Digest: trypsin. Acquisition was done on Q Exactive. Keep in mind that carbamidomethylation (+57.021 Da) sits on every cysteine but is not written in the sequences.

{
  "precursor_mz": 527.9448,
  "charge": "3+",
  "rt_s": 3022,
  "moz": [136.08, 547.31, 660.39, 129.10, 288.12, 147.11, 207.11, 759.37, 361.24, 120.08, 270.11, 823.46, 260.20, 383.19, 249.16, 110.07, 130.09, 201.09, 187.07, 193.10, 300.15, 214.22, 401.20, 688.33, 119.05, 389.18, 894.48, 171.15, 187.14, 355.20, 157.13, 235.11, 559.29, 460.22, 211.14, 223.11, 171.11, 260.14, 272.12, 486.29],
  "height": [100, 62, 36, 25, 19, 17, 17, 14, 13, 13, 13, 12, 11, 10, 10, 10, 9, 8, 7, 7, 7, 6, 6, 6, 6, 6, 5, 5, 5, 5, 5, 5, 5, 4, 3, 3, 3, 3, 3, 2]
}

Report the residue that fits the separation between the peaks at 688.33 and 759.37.
That is a gap of 71.04, so it matches alanine (A) (residue mass 71.04).

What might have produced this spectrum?
MKEVAEAYLGETIK
Estimated confidence: high
Competing matches: none

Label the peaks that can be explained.
129.10 y1-H2O, 130.09 y1-NH3, 136.08 Imm-Y, 147.11 y1, 171.11 internal-VA, 187.07 internal-GE, 201.09 internal-AE, 207.11 internal-AY-CO, 235.11 internal-AY, 260.14 b2, 260.20 y2, 270.11 internal-GET-H2O, 272.12 internal-AEA, 288.12 internal-GET, 300.15 internal-EVA, 361.24 y3, 389.18 b3, 401.20 internal-LGET, 547.31 y5, 559.29 b5, 660.39 y6, 688.33 b6, 759.37 b7, 823.46 y7, 894.48 y8

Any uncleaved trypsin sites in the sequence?
1 left uncut: after K2.

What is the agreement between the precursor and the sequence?
Calculation gives m/z 527.9446, hence an error of +0.4 ppm.